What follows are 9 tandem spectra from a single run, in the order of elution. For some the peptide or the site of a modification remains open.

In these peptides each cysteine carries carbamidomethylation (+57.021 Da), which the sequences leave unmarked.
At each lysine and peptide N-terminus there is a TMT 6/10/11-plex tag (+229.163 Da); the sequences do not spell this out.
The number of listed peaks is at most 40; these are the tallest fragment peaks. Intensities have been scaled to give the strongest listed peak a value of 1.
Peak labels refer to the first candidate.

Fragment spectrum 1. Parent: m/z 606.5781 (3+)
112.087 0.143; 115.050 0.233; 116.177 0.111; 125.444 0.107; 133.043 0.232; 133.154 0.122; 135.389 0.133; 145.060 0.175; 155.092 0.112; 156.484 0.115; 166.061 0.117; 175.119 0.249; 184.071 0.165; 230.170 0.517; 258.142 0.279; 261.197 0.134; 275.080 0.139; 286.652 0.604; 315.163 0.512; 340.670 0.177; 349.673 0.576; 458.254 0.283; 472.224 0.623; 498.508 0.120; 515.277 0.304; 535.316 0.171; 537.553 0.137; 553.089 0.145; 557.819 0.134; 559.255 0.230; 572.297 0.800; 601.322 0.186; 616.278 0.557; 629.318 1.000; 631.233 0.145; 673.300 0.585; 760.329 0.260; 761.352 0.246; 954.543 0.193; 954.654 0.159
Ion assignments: [(175.119, "y1+ +R"), (458.254, "b4+"), (515.277, "b5+ +G"), (572.297, "b6+ +G"), (629.318, "b7+ +G"), (472.224, "y6-H3PO4+"), (559.255, "y7-H3PO4+"), (616.278, "y8-H3PO4+"), (673.300, "y9-H3PO4+"), (760.329, "y10-H3PO4+"), (601.322, "a7+"), (115.050, "internal GG"), (145.060, "internal GS"), (275.080, "internal GGC"), (112.087, "immonium R-NH3"), (133.043, "immonium C(cam)"), (230.170, "intact tag")]
Interpretation: GGGGGGGCGGGSGGSGGGS(ph)GR
Match confidence: 90%
Could also be: GGGGGGGCGGGSGGS(ph)GGGSGR 5%
The site of the modification is ambiguous.
Formula: C60[13C]4H106N26[15N]O31PS
Explained intensity: 58%
Protein: Uncharacterized protein (CHLRE_01g003532v5, A0A2K3E4V6)
Location: 1512-1532
Organism: Chlamydomonas reinhardtii

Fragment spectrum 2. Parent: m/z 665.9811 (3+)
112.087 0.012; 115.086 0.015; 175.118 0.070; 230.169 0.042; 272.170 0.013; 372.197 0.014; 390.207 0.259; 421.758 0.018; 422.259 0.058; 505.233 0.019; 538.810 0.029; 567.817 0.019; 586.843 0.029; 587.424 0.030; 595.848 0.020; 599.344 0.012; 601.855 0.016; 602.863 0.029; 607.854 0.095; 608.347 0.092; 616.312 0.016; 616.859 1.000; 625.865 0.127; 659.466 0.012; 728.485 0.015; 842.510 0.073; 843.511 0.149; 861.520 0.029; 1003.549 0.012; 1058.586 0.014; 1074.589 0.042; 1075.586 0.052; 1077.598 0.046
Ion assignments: [(175.118, "y1+ +R"), (616.312, "y8+"), (112.087, "immonium R-NH3"), (230.169, "intact tag")]
Interpretation: RGSGGGAGGAGGS(ph)AAGGGAAGAR
Match confidence: 55%
Could also be: RGS(ph)GGGAGGAGGSAAGGGAAGAR 5%; other 40%
The site of the modification is ambiguous.

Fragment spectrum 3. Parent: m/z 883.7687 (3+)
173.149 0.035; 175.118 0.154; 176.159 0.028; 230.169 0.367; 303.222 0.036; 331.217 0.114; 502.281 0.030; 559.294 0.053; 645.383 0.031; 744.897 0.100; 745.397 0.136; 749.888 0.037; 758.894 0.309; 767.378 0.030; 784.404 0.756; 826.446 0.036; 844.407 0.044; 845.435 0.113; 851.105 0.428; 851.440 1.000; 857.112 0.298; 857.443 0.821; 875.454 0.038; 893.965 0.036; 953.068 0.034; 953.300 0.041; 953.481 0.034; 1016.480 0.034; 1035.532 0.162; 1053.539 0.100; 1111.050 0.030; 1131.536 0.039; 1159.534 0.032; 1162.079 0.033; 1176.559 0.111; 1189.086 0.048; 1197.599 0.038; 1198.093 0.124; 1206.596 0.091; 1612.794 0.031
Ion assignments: [(175.118, "y1+ +R"), (784.404, "y6+"), (1131.536, "y23++"), (331.217, "b1+ +T"), (502.281, "b4+ +GGG"), (844.407, "b10+"), (1159.534, "b15+"), (758.894, "b16++ +K"), (767.378, "y6-NH3+"), (1035.532, "y9-H3PO4+"), (1111.050, "y24-H3PO4++"), (749.888, "b16-H2O++"), (303.222, "a1+"), (851.105, "p-H3PO4+++"), (230.169, "intact tag"), (851.440, "p-H3PO4+++ isotope")]
Interpretation: TGGGGGGGGGGGGGSKPAT(ph)PQQQQR
Match confidence: 75%
Could also be: TGGGGGGGGGGGGGS(ph)KPATPQQQQR 15%
The site of the modification is ambiguous.
Protein: Uncharacterized protein (CHLRE_15g639100v5, A0A2K3CWR1)
Location: 166-190
Organism: Chlamydomonas reinhardtii

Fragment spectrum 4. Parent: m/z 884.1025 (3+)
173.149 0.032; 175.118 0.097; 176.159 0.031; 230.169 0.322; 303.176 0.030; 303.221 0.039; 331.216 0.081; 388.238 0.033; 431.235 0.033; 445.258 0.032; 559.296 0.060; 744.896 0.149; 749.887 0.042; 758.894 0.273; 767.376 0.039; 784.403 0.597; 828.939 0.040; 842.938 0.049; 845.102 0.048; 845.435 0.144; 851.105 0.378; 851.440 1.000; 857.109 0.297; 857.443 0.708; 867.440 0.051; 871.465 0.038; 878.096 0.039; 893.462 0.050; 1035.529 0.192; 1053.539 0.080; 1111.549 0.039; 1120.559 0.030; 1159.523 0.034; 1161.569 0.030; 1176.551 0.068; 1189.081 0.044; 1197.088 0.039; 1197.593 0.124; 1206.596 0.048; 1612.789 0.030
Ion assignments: [(175.118, "y1+ +R"), (303.176, "y2+ +Q"), (431.235, "y3+ +Q"), (784.403, "y6+ +PQQ"), (331.216, "b1+ +T"), (388.238, "b2+ +G"), (445.258, "b3+ +G"), (559.296, "b5+ +GG"), (1159.523, "b15+"), (758.894, "b16++ +K"), (842.938, "b18++ +PA"), (767.376, "y6-NH3+"), (867.440, "y7-H3PO4+"), (1035.529, "y9-H3PO4+"), (749.887, "b16-H2O++"), (303.221, "a1+"), (851.105, "p-H3PO4+++"), (878.096, "p-NH3+++"), (230.169, "intact tag"), (851.440, "p-H3PO4+++ isotope")]
Interpretation: TGGGGGGGGGGGGGSKPAT(ph)PQQQQR picked at isotope +1
Match confidence: 90%
Formula: C98[13C]8H176N35[15N]2O40P
Explained intensity: 62%

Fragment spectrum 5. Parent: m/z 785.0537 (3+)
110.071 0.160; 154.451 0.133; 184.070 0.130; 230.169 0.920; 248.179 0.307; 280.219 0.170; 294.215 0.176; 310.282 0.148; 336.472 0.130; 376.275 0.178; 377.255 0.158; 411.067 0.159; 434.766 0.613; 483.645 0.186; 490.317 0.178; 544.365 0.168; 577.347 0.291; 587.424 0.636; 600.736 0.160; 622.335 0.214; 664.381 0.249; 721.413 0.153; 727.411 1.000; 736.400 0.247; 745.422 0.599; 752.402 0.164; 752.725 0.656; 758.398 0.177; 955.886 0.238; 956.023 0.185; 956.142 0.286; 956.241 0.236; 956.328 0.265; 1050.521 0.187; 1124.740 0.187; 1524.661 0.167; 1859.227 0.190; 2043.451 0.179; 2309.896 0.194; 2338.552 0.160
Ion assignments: [(376.275, "y1+ +K"), (490.317, "y3+ +GG"), (577.347, "y4+ +S"), (664.381, "y5+ +S"), (587.424, "b1+ +K"), (294.215, "b1++"), (377.255, "b3-H3PO4++"), (434.766, "b4-H3PO4++"), (622.335, "b9-H3PO4++"), (752.402, "p-H3PO4+++"), (230.169, "intact tag")]
Interpretation: KPS(ph)DSSGGSSSSSSSGGK
Match confidence: 90%
Formula: C83[13C]12H161N23[15N]3O40P
Explained intensity: 35%
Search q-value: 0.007
Protein: Uncharacterized protein (CHLRE_04g212550v5, A0A2K3DTY8)
Location: 31-48
Organism: Chlamydomonas reinhardtii

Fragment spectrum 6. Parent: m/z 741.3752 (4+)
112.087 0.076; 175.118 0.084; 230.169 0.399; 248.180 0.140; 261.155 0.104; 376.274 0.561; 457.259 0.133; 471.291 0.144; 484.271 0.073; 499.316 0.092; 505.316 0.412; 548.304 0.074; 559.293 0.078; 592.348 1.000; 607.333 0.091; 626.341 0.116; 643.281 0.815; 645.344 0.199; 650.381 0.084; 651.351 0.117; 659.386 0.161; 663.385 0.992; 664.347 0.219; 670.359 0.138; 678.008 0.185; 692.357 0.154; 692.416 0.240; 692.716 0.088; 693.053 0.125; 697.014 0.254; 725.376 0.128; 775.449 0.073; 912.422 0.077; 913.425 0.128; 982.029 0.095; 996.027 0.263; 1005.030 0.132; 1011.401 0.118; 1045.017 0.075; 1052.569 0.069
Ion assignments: [(376.274, "y1+ +K"), (505.316, "y2+ +E"), (592.348, "y3+ +S"), (663.385, "y4+ +A"), (548.304, "b6++"), (484.271, "b4-H3PO4+"), (499.316, "b6-H3PO4++"), (1045.017, "b20-H3PO4++"), (112.087, "immonium R-NH3"), (230.169, "intact tag")]
Interpretation: AGGS(ph)RKPS(ph)QTGGAAGGGGGGLASEK
Match confidence: 50%
Could also be: AGGS(ph)RKPSQT(ph)GGAAGGGGGGLASEK 40%
The site of the modification is ambiguous.
Protein: SAM domain-containing protein (CHLRE_01g004550v5, A0A2K3E531)
Location: 65-89
Organism: Chlamydomonas reinhardtii

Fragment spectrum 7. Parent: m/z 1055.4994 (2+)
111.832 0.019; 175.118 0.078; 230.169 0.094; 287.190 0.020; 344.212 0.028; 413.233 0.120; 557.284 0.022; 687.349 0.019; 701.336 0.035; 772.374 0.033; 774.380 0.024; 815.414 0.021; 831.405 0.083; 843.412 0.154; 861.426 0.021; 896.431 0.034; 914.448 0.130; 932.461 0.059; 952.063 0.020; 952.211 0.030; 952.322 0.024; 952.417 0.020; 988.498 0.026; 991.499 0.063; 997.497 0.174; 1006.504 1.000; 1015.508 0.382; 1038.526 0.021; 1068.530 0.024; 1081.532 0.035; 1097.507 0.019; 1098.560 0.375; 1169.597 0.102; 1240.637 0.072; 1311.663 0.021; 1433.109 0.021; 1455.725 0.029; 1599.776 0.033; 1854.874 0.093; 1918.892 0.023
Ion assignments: [(175.118, "y1+ +R"), (687.349, "y9+"), (774.380, "y10+ +S"), (831.405, "y11+ +G"), (1098.560, "y14+ +PGL"), (1169.597, "y15+ +A"), (1240.637, "y16+ +A"), (1311.663, "y17+ +A"), (1455.725, "y19+ +GS"), (1599.776, "y21+ +GS"), (287.190, "b1+ +G"), (344.212, "b2+ +G"), (1081.532, "y14-NH3+"), (413.233, "b3-H3PO4+"), (557.284, "b5-H3PO4+"), (701.336, "b7-H3PO4+"), (772.374, "b8-H3PO4+"), (843.412, "b9-H3PO4+"), (914.448, "b10-H3PO4+"), (1068.530, "b12-H3PO4+"), (1006.504, "p-H3PO4++"), (230.169, "intact tag")]
Interpretation: GGS(ph)GSGSAAAPGLGSGGGGGGGLR
Match confidence: 99%
Formula: C78[13C]4H138N28[15N]O34P
Explained intensity: 70%
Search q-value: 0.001
Protein: Nephrocystin 3-like N-terminal domain-containing protein (CHLRE_04g222000v5, A0A2K3DUD7)
Location: 479-502
Organism: Chlamydomonas reinhardtii

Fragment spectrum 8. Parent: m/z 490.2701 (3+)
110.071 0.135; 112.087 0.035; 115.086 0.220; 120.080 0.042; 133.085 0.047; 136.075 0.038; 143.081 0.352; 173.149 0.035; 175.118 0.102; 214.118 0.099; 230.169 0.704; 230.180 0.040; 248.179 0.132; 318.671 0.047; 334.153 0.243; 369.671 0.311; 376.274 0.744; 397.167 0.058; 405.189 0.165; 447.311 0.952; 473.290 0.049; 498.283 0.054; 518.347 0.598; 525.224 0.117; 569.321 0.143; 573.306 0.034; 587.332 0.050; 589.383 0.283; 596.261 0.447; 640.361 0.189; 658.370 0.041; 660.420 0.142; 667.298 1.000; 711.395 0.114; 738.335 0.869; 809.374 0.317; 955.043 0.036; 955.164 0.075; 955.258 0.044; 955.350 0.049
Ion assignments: [(376.274, "y1+ +K"), (447.311, "y2+ +A"), (518.347, "y3+ +A"), (589.383, "y4+ +A"), (660.420, "y5+ +A"), (397.167, "b1+ +S(ph)"), (525.224, "b3+ +GA"), (596.261, "b4+ +A"), (667.298, "b5+ +A"), (738.335, "b6+ +A"), (809.374, "b7+ +A"), (498.283, "b4-H3PO4+"), (569.321, "b5-H3PO4+"), (640.361, "b6-H3PO4+"), (711.395, "b7-H3PO4+"), (115.086, "internal AA-CO"), (143.081, "internal AA"), (214.118, "internal AAA"), (230.169, "intact tag")]
Interpretation: S(ph)GAAAAAAAAAK
Match confidence: 99%
Formula: C54[13C]8H108N15[15N]2O21P
Explained intensity: 81%
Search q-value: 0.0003
Protein: SAM domain-containing protein (CHLRE_01g004550v5, A0A2K3E531)
Location: 299-310
Organism: Chlamydomonas reinhardtii

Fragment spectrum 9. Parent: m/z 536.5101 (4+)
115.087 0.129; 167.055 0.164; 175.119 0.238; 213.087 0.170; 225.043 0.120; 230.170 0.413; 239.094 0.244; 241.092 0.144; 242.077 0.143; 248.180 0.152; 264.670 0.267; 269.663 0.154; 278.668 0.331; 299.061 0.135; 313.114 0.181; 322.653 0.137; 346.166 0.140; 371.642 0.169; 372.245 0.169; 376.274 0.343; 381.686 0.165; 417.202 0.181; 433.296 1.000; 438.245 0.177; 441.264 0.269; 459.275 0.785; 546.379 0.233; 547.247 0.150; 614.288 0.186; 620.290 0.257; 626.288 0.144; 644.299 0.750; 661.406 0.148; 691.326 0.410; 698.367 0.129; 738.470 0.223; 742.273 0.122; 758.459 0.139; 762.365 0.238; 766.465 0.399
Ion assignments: [(376.274, "y1+ +K"), (433.296, "y2+ +G"), (546.379, "y3+ +L"), (661.406, "y4+ +D"), (758.459, "y5+ +P"), (620.290, "b4+"), (691.326, "b5+ +A"), (762.365, "b6+ +A"), (698.367, "b6-CH4SO+"), (230.170, "intact tag")]
Interpretation: M(ox)DGAAAAAAAGS(ph)DPDLGK
Match confidence: 90%
Formula: C80[13C]8H146N21[15N]2O34PS
Explained intensity: 33%
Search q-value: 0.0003
Protein: Flagellar associated protein (CHLRE_14g614850v5, A0A2K3CXH6)
Location: 729-746
Organism: Chlamydomonas reinhardtii

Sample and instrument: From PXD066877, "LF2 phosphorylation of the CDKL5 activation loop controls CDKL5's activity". Taxonomy: Chlamydomonas reinhardtii. Peptides were generated by digestion with trypsin. Ion dissociation was performed by HCD.